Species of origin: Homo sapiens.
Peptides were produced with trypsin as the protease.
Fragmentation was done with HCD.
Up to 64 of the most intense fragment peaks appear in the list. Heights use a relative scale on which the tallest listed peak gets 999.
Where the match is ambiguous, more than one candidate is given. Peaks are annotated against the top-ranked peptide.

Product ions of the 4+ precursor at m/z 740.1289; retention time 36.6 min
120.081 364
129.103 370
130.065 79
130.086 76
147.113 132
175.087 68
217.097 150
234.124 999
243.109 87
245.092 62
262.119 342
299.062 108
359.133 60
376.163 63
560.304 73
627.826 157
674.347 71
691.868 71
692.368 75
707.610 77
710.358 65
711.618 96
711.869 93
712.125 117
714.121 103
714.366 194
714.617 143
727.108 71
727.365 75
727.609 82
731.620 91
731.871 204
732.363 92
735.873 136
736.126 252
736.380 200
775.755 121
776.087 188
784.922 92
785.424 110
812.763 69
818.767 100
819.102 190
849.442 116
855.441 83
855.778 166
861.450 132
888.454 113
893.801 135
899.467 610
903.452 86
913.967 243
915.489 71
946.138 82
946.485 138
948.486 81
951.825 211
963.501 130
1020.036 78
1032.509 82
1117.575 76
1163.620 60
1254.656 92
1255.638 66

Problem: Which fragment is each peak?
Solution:
147.113 → y1+
560.304 → y5+
674.347 → y6+
1117.575 → y10+
1254.656 → y11+
627.826 → y11++
691.868 → y12++
784.922 → y14++
849.442 → y15++
913.967 → y16++
963.501 → y17++
1020.036 → y18++
775.755 → y21+++
818.767 → y22+++
861.450 → y23+++
899.467 → y24+++
948.486 → y25+++
711.618 → y25++++
262.119 → b2+
376.163 → b3+
1032.509 → b9+
129.103 → y1-H2O+
130.086 → y1-NH3+
245.092 → b2-NH3+
359.133 → b3-NH3+
234.124 → a2+
735.873 → p-NH3++++
243.109 → internal-NQ
120.081 → imm F
692.368 → y12++ isotope
711.869 → y25++++ isotope
712.125 → y25++++ 2nd isotope
736.126 → p-NH3++++ isotope
736.380 → p-NH3++++ 2nd isotope
776.087 → y21+++ isotope
785.424 → y14++ isotope
819.102 → y22+++ isotope

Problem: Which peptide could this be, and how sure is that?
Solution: NFNQEGTKLVEESVKHSDKLNGNLEK
Posterior probability: 99%